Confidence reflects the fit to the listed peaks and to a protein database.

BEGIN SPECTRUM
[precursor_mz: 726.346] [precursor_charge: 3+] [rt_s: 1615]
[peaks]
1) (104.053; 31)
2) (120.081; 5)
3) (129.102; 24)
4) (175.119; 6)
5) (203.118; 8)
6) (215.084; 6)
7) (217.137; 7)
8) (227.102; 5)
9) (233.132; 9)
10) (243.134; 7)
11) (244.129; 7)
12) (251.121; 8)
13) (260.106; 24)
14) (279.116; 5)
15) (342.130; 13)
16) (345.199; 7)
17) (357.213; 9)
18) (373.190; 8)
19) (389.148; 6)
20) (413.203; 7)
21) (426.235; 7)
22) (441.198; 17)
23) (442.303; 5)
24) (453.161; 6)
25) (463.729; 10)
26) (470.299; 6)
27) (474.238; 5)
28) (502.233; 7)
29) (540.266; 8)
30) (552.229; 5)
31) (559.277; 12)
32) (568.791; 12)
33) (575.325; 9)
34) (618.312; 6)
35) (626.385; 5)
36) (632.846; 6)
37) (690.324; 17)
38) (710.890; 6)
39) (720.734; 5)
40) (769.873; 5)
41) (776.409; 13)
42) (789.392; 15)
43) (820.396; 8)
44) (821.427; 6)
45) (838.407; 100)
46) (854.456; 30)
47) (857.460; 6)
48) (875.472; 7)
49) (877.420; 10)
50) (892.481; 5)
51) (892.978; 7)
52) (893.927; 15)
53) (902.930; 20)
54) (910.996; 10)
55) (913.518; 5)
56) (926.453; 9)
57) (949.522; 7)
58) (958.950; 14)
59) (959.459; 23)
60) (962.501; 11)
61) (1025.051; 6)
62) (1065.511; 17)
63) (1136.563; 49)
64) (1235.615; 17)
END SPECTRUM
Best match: AGMLEPEDVVACSGSGVSGAGRK
Assignment confidence: 90%
Alternative assignments: none
Modifications: none | Calculated monoisotopic mass: 2176.0253 Da | Intensity explained: 47% | Backbone bonds with an ion: 8 of 22 | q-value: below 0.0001 | Protein: N-acetyl-gamma-glutamyl-phosphate reductase (argC, B2UKZ6) | Organism: Akkermansia muciniphila
Peaks accounted for: 838.407 y_18^2, 104.053 imm M, 129.102 y_1-18, 260.106 b_3, 902.930 y_19^2, 1065.511 y_12, 1235.615 y_14, 441.198 int. PEDV, 893.927 y_19-18^2, 342.130 int. PED, 962.501 y_11, 575.325 y_6, 540.266 int. PEDVV, 373.190 b_4, 244.129 int. SGV, 875.472 y_10, 243.134 int. LE, 502.233 b_5, 618.312 y_14^2, 857.460 y_10-18, 227.102 int. EP, 474.238 a_5

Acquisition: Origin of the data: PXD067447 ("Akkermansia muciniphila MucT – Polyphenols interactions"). organism=Akkermansia muciniphila ATCC BAA-835. Recorded for this sample: strain: MucT (ATCC BAA-835); material: cells; medium: basal medium; treatment: vehicle control; time: 21 h. The protease here was trypsin. Data were collected with HCD fragmentation on Orbitrap Exploris 480.